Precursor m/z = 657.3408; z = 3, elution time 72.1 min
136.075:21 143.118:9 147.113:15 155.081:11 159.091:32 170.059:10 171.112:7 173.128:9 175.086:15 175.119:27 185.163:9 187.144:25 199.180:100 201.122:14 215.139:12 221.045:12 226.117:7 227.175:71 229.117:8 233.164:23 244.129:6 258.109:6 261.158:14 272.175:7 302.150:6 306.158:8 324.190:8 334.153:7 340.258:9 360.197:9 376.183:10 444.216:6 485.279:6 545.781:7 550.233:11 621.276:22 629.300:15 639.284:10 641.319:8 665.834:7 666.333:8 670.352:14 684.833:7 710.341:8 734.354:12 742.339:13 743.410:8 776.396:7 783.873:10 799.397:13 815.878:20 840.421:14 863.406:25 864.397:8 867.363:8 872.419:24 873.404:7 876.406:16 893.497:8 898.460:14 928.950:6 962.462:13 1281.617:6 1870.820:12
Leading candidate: LLLFDYDKVELANM(ox)NR, probability 99%
Mods: oxidation on M14 | Elemental formula: C88H140N22O27S | Precursor mass error: +1.4 ppm | Share of listed intensity explained: 58% | Source protein: Ubiquitin-like modifier-activating enzyme 5 (UBA5, Q9GZZ9) | Position in protein: 100-115 | Precursor neutral mass: 1969.001 Da | Stretches of unproven order: Y6-D7, N13-N15
Identified fragments:
ion	m/z
y1+ +R	175.119
y4+ +NM(ox)N	550.233
y5+ +A	621.276
y6+ +L	734.354
y7+ +E	863.406
y8+ +V	962.462
y9++ +K	545.781
y11++ +YD	684.833
y12++ +D	742.339
y13++ +F	815.878
y14++ +L	872.419
y15++ +L	928.950
b2+ +LL	227.175
b3+ +L	340.258
b15++	898.460
y7-CH4SO+	799.397
y12-CH4SO++	710.341
y13-CH4SO++	783.873
y14-CH4SO++	840.421
a2+	199.180
int VE-CO	201.122
int VE	229.117
int LF-CO	233.164
int DK	244.129
int LF	261.158
int LFD	376.183
imm Y	136.075

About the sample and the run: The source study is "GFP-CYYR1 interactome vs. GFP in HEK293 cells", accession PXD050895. Sample organism: Homo sapiens. Sample details: strain: HEK293; material: cell lysate; extract: GFP-Trap affinity pull-down. The proteins underwent trypsin digestion. Acquired on Q Exactive HF-X with HCD.